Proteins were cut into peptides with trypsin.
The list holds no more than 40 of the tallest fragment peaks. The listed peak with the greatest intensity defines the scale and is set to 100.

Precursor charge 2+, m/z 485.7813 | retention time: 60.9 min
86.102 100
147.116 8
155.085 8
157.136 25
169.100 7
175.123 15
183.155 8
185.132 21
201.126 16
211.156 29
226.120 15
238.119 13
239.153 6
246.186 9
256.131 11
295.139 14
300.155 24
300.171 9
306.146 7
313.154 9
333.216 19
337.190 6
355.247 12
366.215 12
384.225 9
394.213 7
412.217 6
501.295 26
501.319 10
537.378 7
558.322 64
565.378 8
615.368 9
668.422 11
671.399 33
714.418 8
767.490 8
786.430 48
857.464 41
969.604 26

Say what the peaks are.
333.216  y3 +SVK
501.295  y5 +PA
558.322  y6 +G
671.399  y7 +I
786.430  y8 +D
857.464  y9 +A
185.132  b2 +IA
300.155  b3 +D
157.136  a2

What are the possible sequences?
IADIGPASVK [0.99]

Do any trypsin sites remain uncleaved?
Zero missed sites.